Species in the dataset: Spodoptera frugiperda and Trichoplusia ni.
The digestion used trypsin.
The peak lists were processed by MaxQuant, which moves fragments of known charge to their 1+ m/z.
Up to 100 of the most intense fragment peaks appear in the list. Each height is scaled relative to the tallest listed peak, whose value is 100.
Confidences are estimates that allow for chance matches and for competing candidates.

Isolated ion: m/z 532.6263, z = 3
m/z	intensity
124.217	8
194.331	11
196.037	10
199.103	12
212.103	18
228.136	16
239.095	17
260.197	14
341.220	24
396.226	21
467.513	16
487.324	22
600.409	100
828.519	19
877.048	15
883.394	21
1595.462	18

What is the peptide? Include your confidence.
NPALEQDDIINILK
Confidence: 0.99
Runners-up: none in contention

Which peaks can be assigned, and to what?
260.20 [y2]; 487.32 [y4]; 600.41 [y5]; 828.52 [y7]; 212.10 [b2]; 396.23 [b4]; 228.14 [internal IN]; 341.22 [internal IIN]